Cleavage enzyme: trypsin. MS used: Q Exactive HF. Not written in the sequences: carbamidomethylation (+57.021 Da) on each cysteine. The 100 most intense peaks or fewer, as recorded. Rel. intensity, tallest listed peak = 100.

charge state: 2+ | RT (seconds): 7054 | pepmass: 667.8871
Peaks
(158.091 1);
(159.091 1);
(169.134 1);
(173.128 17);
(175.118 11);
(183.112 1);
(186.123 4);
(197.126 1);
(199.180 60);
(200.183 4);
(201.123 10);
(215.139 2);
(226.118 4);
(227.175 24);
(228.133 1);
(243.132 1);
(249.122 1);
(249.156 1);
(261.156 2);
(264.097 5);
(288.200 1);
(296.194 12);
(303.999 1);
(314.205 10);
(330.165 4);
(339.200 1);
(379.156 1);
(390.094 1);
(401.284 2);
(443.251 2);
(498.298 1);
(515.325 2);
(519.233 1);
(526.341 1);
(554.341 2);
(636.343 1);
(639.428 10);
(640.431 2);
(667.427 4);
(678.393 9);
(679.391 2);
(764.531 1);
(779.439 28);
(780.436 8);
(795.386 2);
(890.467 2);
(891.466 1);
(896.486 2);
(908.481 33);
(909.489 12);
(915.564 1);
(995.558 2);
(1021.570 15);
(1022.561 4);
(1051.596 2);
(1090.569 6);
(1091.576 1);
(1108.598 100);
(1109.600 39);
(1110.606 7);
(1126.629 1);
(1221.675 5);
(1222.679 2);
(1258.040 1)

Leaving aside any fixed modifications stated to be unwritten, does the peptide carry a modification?
No, nothing to report.

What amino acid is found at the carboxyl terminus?
Arginine, written R.

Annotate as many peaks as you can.
ion	m/z
y1	175.118
y2	288.200
y3	401.284
y4	515.325
y5	678.393
y6	779.439
y7	908.481
y8	1021.570
y9	1108.598
y10	1221.675
b2	227.175
b3	314.205
y1-NH3	158.091
y4-NH3	498.298
y7-H2O	890.467
y9-H2O	1090.569
b3-H2O	296.194
a2	199.180
internal IS-CO	173.128
internal IS-H2O	183.112
internal IS	201.123
internal LE-CO	215.139
internal NL	228.133
internal LE	243.132
internal SLE	330.165
internal ISLE	443.251
a2 isotope	200.183
y5 isotope	679.391
y6 isotope	780.436
y7-H2O isotope	891.466
y7 isotope	909.489
y9-H2O isotope	1091.576
y9 isotope	1109.600
y9 2nd isotope	1110.606
y10 isotope	1222.679

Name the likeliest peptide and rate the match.
IISLETYNLLR, 0.99

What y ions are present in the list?
y1, y2, y3, y4, y5, y6, y7, y8, y9 and y10.

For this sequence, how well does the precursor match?
Expected m/z 667.8876; deviation -0.7 ppm.

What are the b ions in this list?
b2 and b3.

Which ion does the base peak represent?
The peak at m/z 1108.598 is y9: the last 9 residues (SLETYNLLR), charge 1+.